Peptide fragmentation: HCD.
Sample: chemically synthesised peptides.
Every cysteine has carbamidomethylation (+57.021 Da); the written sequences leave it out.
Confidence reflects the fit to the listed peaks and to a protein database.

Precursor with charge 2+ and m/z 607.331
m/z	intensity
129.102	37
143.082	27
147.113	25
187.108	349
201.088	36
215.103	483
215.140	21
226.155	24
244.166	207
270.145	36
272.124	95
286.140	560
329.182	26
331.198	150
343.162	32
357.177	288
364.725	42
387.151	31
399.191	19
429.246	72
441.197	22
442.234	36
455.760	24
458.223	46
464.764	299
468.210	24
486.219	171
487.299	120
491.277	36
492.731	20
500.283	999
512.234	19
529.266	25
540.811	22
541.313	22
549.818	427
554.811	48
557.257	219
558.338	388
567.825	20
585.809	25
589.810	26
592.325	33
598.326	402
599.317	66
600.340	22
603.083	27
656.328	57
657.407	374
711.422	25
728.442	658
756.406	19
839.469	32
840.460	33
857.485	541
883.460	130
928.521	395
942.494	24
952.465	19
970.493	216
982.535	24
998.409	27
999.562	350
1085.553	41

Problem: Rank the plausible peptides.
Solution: DVAAEAVARSPK
Match confidence: 99%

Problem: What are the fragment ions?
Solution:
129.102 → y_1-H2O
143.082 → int(AA)
147.113 → y_1
187.108 → a_2
201.088 → int(AE)
215.103 → b_2
226.155 → y_2-H2O
244.166 → y_2
272.124 → int(AAE)
286.140 → b_3
329.182 → a_4
331.198 → y_3
343.162 → int(AAEA)
357.177 → b_4
364.725 → y_7++
429.246 → y_8++
442.234 → b_9++
455.760 → y_9-H2O++
458.223 → a_5
464.764 → y_9++
468.210 → b_5-H2O
486.219 → b_5
487.299 → y_4
491.277 → y_10-H2O++
500.283 → y_10++
529.266 → a_6
540.811 → y_11-H2O++
541.313 → y_5-NH3
549.818 → y_11++
557.257 → b_6
558.338 → y_5
598.326 → parent-H2O++
656.328 → b_7
657.407 → y_6
728.442 → y_7
839.469 → y_8-H2O
840.460 → y_8-NH3
857.485 → y_8
883.460 → b_9
928.521 → y_9
942.494 → a_10
970.493 → b_10
982.535 → y_10-NH3
999.562 → y_10

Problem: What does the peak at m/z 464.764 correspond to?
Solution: The peak at m/z 464.764 is y_9++: the last 9 residues (AEAVARSPK), charge 2+.

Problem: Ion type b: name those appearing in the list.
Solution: b2, b3, b4, b5, b6, b7, b9 and b10.